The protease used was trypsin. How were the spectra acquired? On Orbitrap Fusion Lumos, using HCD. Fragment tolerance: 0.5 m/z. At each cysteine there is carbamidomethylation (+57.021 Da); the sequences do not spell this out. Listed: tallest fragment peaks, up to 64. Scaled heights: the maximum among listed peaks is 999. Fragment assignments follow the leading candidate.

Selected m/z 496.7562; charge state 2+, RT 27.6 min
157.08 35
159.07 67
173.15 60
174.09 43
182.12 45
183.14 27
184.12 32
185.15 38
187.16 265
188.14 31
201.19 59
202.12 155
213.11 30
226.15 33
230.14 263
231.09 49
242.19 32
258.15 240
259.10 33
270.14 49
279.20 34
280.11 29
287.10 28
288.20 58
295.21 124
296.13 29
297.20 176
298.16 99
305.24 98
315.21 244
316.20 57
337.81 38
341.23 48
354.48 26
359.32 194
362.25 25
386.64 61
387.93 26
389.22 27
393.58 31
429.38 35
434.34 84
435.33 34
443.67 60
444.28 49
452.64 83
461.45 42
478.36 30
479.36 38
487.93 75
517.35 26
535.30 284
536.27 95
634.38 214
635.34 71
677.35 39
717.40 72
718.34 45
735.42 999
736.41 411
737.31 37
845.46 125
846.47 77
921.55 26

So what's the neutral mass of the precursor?
First m/z − 1.00728, then × 2: 991.498 Da.

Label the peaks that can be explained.
305.24 y(3), 434.34 y(4), 535.30 y(5), 634.38 y(6), 735.42 y(7), 921.55 y(8), 258.15 b(2), 846.47 b(8), 288.20 y(3)-NH3, 517.35 y(5)-H2O, 341.23 b(3)-H2O, 230.14 a(2) or y(2)-H2O, 359.32 b(3) or y(7)-H2O++, 159.07 Imm-W, 435.33 y(4) iso1, 536.27 y(5) iso1, 635.34 y(6) iso1, 736.41 y(7) iso1

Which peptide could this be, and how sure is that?
* AWTVTEGTK (99%)

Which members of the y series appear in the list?
y3, y4, y5, y6, y7 and y8.

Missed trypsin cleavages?
Count: 0.